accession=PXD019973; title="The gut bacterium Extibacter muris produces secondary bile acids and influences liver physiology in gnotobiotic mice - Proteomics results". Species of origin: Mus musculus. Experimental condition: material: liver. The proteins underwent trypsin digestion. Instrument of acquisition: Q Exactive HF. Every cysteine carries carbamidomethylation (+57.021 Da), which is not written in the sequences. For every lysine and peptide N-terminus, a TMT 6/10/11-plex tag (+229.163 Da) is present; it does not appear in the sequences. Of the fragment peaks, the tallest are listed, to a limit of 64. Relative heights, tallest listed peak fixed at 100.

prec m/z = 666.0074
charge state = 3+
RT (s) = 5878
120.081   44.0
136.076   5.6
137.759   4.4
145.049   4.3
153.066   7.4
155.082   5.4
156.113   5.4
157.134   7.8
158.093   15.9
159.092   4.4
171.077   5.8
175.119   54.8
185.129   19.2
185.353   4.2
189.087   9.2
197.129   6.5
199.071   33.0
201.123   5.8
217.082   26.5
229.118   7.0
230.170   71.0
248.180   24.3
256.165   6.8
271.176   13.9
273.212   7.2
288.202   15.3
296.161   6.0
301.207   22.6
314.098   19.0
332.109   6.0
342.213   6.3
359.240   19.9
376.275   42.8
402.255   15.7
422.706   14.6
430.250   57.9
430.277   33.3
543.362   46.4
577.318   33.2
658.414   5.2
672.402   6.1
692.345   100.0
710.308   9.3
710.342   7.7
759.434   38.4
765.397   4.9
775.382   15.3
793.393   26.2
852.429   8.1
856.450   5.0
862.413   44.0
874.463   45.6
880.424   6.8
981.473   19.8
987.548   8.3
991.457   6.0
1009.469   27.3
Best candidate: AEFDTSEIDSEIAALR (prob. 0.99)
Modifications: only the fixed ones; Theoretical neutral mass: 1995.0000 Da; Matched intensity: 86%; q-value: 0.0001; Protein: Mannose-binding protein C (Mbl2, P41317); Observed mass: 1995.000 Da
Fragment annotation: {"F immonium": 120.08, "int. IA-CO": 157.13, "y1-NH3": 158.09, "int. TS-H2O": 171.08, "y1": 175.12, "int. IA": 185.13, "int. TS": 189.09, "int. DT-H2O": 199.07, "int. ID-CO": 201.12, "int. DT": 217.08, "int. ID": 229.12, "whole tag": 230.17, "int. IAA": 256.17, "y2-NH3": 271.18, "a1": 273.21, "y2": 288.20, "b1": 301.21, "int. DSE-H2O": 314.10, "int. DSE": 332.11, "y3-NH3": 342.21, "y3": 359.24, "a2": 402.26, "b2": 430.25, "y4": 430.28, "y5": 543.36, "b3": 577.32, "y6": 672.40, "b4": 692.35, "y7": 759.43, "a5": 765.40, "b5-H2O": 775.38, "b5": 793.39, "a6": 852.43, "y8-H2O": 856.45, "b6-H2O": 862.41, "y8": 874.46, "b6": 880.42, "a7": 981.47, "y9": 987.55, "b7-H2O": 991.46, "b7": 1009.47}